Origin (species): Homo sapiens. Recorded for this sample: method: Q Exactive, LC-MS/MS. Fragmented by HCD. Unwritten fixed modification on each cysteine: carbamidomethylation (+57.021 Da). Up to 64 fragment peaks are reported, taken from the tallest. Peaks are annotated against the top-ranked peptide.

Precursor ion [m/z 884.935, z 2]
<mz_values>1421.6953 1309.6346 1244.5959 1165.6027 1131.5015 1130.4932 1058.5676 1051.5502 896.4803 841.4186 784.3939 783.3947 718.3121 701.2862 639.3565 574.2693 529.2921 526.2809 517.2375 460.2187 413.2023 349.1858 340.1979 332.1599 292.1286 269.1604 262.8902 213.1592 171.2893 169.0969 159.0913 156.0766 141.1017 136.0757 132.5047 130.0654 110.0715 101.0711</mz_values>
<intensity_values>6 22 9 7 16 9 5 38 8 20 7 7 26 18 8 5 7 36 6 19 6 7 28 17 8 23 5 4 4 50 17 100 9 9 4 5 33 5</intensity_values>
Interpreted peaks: 156.0766 y1; 169.0969 b2; 1051.5502 y9; 526.2809 y4; 110.0715 imm. H; 340.1979 y3; 718.3121 b7; 269.1604 y2; 1309.6346 y12; 841.4186 y7; 460.2187 b4; 701.2862 b7-NH3; 332.1599 b3; 159.0913 imm. W; 136.0757 imm. Y; 141.1017 a2; 1130.4932 b11; 292.1286 YQ internal; 639.3565 y5; 1165.6027 y10; 413.2023 PISD internal; 517.2375 b5; 101.0711 imm. Q
Matches:
1) PAYQGSNPISDIWAIH - 99%
PTMs: none | Chemical formula: C81H117N21O24 | Bond coverage: 12 of 15 | From protein: Hydroxyacid-oxoacid transhydrogenase, mitochondrial (ADHFE1, Q8IWW8) | Location: 270-285 | Protein's organism: Homo sapiens | Measured neutral mass: 1767.855 Da